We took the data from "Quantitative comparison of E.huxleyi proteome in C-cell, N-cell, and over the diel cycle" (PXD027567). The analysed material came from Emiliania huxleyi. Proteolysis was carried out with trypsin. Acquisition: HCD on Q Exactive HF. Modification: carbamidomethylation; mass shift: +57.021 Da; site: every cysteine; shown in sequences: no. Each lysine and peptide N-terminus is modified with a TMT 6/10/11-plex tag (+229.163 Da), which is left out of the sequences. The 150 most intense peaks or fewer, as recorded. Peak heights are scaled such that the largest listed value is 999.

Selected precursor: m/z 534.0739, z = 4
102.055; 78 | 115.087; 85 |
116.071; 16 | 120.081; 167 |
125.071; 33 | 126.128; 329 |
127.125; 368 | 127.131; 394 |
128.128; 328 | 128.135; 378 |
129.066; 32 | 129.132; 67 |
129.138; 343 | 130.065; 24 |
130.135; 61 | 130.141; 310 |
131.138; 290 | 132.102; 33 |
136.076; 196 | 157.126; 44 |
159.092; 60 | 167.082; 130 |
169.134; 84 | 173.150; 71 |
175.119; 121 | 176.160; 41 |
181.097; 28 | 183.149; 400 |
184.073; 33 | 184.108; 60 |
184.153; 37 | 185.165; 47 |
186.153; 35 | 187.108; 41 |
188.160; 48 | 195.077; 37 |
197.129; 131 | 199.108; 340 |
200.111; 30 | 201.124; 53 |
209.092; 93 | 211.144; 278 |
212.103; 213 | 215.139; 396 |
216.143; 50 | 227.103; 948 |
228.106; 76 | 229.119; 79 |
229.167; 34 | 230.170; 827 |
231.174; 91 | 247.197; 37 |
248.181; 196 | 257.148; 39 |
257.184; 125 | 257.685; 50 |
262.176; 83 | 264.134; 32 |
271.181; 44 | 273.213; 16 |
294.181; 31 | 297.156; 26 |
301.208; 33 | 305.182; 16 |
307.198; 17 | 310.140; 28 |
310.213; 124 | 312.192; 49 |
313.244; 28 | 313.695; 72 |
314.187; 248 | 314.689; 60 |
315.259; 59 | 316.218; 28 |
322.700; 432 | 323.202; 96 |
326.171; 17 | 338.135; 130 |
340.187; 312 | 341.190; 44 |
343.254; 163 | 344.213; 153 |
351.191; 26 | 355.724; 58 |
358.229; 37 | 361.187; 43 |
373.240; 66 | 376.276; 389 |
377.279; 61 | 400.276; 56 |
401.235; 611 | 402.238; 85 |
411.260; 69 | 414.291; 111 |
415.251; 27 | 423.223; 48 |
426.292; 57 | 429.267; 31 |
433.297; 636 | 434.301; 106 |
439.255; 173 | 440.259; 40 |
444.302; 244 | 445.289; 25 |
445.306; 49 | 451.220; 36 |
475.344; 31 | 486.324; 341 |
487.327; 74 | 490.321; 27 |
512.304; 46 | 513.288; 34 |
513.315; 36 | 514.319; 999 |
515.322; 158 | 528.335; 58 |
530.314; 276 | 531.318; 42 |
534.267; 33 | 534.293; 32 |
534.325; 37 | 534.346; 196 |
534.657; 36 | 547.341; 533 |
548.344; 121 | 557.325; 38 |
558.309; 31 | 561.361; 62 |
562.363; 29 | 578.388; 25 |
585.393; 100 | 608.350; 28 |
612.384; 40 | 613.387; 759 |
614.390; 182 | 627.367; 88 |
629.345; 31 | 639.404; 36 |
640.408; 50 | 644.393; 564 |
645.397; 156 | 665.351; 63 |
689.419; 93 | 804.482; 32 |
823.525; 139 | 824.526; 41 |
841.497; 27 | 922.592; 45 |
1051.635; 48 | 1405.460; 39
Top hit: NGLVPIVEPEIVPNGK (near certain)
PTMs: only the fixed ones
Monoisotopic mass: 2132.2611 Da
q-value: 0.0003
From protein: fructose-bisphosphate aldolase (EHUX00137_LOCUS43421, A0A6T0BKL7)
Residues: 190-205
Order not fixed by the main ion series: P5-I6, P9-V12
Assignments:
y1: 376.276
y2: 433.297
y3: 547.341
y4: 644.393
y4^2: 322.700
b1: 344.213
b2: 401.235
b3: 514.319
b4: 613.387
b6: 823.525
b7: 922.592
b8: 1051.635
y3-NH3: 530.314
y4-NH3: 627.367
y4-NH3^2: 314.187
a1: 316.218
a2: 373.240
a3: 486.324
a4: 585.393
int. VP-CO: 169.134
int. PI-CO: 183.149
int. PN-CO: 184.108
int. VP: 197.129
int. EP-CO: 199.108
int. VE-CO: 201.124
int. EP-H2O: 209.092
int. PI: 211.144
int. PN: 212.103
int. EP: 227.103
int. VE: 229.119
int. LVP: 310.213
int. VEP: 326.171
int. PEI: 340.187
int. PIVE: 439.255
int. PIVEPE: 665.351
imm(E): 102.055
whole tag: 230.170
tag reporter: 126.128
tag reporter: 127.125
tag reporter: 127.131
tag reporter: 128.128
tag reporter: 128.135
tag reporter: 129.132
tag reporter: 129.138
tag reporter: 130.135
tag reporter: 130.141
tag reporter: 131.138
int. PI-CO 13C: 184.153
int. EP-CO 13C: 200.111
int. EP 13C: 228.106
whole tag 13C: 231.174
y4-NH3^2 13C: 314.689
y4^2 13C: 323.202
int. PEI 13C: 341.190
y1 13C: 377.279
b2 13C: 402.238
y2 13C: 434.301
int. PIVE 13C: 440.259
a3 13C: 487.327
b3 13C: 515.322
y3-NH3 13C: 531.318
y3 13C: 548.344
b4 13C: 614.390
y4 13C: 645.397
b6 13C: 824.526